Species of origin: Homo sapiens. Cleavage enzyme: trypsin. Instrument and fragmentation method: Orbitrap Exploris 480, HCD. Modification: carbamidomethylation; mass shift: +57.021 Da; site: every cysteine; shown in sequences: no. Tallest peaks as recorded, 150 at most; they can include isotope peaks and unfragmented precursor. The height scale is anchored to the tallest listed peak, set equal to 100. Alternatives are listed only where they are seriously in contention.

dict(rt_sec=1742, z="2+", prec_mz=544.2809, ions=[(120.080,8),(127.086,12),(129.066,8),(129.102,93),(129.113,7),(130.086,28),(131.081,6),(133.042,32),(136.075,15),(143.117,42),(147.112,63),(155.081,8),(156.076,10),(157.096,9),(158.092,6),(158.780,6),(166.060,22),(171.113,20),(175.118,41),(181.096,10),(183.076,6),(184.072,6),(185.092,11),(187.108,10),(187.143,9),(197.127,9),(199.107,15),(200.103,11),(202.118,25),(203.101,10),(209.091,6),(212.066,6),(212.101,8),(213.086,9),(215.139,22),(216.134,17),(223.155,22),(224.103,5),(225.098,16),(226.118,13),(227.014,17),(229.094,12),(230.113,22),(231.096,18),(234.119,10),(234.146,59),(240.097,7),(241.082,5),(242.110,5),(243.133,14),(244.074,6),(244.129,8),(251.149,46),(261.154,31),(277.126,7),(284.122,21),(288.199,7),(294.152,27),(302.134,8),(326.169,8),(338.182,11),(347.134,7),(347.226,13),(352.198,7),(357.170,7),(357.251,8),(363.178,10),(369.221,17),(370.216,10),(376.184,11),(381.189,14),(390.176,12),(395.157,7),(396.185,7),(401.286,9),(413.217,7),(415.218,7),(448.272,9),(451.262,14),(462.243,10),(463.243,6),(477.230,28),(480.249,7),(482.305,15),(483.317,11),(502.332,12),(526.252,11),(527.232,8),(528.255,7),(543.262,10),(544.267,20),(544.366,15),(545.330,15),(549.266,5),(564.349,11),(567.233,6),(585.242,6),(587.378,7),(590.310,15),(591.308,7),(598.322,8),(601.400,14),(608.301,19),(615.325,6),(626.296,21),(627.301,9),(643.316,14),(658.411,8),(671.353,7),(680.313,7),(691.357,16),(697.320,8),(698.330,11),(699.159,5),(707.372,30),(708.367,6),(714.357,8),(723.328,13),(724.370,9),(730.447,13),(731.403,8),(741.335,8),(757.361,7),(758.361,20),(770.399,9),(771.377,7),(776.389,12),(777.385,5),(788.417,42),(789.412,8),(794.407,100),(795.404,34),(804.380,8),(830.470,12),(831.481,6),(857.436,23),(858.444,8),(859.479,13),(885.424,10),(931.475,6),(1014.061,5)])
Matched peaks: y1 (147.112) | y2 (234.146) | y3 (347.226) | y4 (448.272) | y5 (608.301) | y6 (707.372) | y7 (794.407) | y8 (931.475) | b1 (157.096) | b2 (294.152) | b3 (381.189) | b4 (480.249) | b6 (741.335) | y1-NH3 (130.086) | y2-H2O (216.134) | y7-H2O (776.389) | b3-H2O (363.178) | b4-H2O (462.243) | b6-H2O (723.328) | a1 (129.102) | internal SVC (347.134) | imm(C(cam)) (133.042) | b4-H2O M+1 (463.243) | y7 M+1 (795.404)
Likeliest peptide: (+43.01)-LHSVCTLSK (confidence 0.90)
Calculated mass: 1086.5492 Da | Precursor error: -1.8 ppm | Share of listed intensity explained: 31% | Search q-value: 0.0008 | Protein: Uridine 5'-monophosphate synthase (UMPS, P11172) | Position in protein: 170-178 | Precursor neutral mass: 1086.547 Da | Order not shown by the fragments: none